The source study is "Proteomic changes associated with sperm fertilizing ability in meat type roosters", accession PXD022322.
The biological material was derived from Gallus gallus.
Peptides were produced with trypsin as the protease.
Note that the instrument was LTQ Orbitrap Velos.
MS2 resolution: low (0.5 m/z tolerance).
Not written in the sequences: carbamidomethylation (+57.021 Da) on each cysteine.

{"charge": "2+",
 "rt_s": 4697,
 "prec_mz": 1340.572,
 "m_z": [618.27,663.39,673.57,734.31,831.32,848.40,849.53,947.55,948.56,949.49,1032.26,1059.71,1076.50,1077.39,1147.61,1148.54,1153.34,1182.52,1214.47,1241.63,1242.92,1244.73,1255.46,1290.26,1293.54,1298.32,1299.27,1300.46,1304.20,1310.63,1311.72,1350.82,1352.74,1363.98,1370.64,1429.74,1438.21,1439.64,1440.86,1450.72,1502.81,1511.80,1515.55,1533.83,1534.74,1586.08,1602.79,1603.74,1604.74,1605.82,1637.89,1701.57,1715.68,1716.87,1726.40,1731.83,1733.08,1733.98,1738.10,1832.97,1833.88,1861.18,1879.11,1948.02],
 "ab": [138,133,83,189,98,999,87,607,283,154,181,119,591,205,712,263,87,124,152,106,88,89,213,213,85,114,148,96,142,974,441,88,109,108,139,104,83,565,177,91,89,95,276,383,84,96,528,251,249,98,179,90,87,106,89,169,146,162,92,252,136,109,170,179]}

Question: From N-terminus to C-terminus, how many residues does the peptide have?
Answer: Residues: 23.

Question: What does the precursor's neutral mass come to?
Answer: 2679.129 Da; that is (m/z − 1.00728) times 2.

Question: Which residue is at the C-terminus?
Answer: Arginine (R).

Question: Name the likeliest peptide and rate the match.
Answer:
#1 GLFQGDPSFEYEYAEVNAEDDER	very strong, 99%

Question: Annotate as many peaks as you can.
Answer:
618.27 → b(6)
663.39 → y(5)
734.31 → y(6)
831.32 → y(7)-NH3
848.40 → y(7)
849.53 → y(7) M+1
947.55 → y(8)
948.56 → y(8) M+1
1032.26 → y(17)^2
1076.50 → y(9)
1077.39 → y(9) M+1
1147.61 → y(10)
1148.54 → y(10) M+1
1241.63 → b(11)
1293.54 → y(11)-NH3
1310.63 → y(11)
1311.72 → y(11) M+1
1352.74 → b(12)-H2O
1370.64 → b(12)
1439.64 → y(12)
1533.83 → b(13)
1534.74 → b(13) M+1
1602.79 → y(13)
1603.74 → y(13) M+1
1716.87 → b(15)-NH3
1731.83 → y(14)
1832.97 → b(16)
1833.88 → b(16) M+1
1879.11 → y(15)